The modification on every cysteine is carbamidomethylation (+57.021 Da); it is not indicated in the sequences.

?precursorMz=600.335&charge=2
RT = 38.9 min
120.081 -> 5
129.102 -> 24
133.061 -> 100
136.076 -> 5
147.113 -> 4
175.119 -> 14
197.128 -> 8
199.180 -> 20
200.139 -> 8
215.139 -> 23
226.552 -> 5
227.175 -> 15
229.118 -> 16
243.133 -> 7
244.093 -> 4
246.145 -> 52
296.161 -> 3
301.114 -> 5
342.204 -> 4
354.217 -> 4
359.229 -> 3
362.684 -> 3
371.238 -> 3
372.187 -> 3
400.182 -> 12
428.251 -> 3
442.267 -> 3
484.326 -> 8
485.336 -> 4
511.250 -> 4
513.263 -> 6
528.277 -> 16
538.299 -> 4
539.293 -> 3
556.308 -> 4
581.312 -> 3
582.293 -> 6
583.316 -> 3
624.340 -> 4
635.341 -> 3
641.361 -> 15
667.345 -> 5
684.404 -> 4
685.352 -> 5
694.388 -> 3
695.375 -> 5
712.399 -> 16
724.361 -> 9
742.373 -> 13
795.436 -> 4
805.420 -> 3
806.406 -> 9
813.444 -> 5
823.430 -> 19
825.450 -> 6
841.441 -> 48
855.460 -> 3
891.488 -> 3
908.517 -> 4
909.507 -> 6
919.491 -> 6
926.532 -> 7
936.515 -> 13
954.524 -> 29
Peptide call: EIAKNEGVIIN
P(correct): 99%
Monoisotopic mass: 1198.6558 Da | Backbone bonds with an ion: 8 of 10 | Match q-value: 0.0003 | Observed mass: 1198.655 Da
Explained peaks:
ion	m/z
y1	133.061
int(II-CO)	199.180
int(AK)	200.139
a2	215.139
int(II)	227.175
y2-NH3	229.118
b2	243.133
int(NE)	244.093
y2	246.145
b3-H2O	296.161
int(NEG)	301.114
y3-NH3	342.204
y3	359.229
b7-H2O 2+	362.684
int(KNE)	372.187
int(NEGV)	400.182
b4	442.267
b5-H2O	538.299
b5	556.308
b6-H2O	667.345
b6	685.352
b7-H2O	724.361
b7	742.373
a8	813.444
b8-H2O	823.430
b8	841.441
a9	926.532
b9-H2O	936.515
b9	954.524

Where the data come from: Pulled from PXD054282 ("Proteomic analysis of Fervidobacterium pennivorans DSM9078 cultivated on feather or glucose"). The sample analysed here came from Fervidobacterium pennivorans DSM 9078. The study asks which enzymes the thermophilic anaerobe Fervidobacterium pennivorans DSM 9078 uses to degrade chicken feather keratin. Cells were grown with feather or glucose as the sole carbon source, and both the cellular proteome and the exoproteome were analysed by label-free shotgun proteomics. Conditions of this sample: strain: DSM 9078; genome: CP003260. The peptides result from digestion with trypsin. Instrument for these spectra: Orbitrap Exploris 480.